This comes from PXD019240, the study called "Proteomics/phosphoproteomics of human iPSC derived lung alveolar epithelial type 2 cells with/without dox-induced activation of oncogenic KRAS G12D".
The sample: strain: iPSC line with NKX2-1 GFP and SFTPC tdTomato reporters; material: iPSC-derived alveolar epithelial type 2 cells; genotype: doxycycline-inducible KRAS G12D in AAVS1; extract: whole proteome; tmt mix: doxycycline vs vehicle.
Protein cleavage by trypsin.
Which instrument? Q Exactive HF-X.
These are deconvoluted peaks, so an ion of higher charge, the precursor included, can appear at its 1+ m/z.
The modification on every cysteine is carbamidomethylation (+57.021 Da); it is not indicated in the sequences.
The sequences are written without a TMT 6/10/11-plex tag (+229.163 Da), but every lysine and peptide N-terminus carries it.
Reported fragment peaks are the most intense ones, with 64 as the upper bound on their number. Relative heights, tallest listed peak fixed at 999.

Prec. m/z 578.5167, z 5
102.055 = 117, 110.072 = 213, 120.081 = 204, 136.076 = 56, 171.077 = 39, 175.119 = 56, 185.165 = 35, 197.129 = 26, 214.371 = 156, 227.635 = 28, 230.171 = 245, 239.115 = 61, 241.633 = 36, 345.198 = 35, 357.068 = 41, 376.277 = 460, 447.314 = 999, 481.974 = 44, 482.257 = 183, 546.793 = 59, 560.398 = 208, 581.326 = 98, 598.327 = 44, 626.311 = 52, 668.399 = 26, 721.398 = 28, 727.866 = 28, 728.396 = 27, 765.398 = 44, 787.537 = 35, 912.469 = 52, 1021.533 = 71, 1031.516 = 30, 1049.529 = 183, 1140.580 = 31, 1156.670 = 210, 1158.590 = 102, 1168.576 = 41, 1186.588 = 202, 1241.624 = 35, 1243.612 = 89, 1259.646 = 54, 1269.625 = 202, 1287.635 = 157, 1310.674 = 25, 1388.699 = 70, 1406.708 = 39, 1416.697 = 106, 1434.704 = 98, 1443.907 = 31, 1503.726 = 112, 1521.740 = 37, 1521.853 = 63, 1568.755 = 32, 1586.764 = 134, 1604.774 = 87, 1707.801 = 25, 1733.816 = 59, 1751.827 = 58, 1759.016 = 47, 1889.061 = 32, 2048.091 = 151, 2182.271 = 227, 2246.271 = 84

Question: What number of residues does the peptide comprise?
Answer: Residues: 19.

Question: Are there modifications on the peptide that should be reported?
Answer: None to report.

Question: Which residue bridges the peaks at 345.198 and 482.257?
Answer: The observed gap, 137.059, agrees with the residue mass of histidine (H), 137.059.

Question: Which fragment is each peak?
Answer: imm E = 102.055; imm H = 110.072; imm F = 120.081; y1 = 175.119; tag ion = 230.171; b2^2 = 241.633; b1 = 345.198; y9^3 = 481.974; b2 = 482.257; b3 = 581.326; b4 = 728.396; y5 = 787.537; y9 = 1443.907; y12 = 1759.016; y14 = 2048.091

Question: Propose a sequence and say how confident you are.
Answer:
  DHVFLCEGEEPKSDLKAAR	99%

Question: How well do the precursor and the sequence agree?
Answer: Against the calculated m/z of 578.5167, the error is 0.0 ppm.

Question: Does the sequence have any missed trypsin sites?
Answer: No cut occurred after K12 and K16, so the count is 2.

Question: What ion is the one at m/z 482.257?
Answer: m/z 482.257 represents b2, namely the first 2 residues (DH), charge 1+.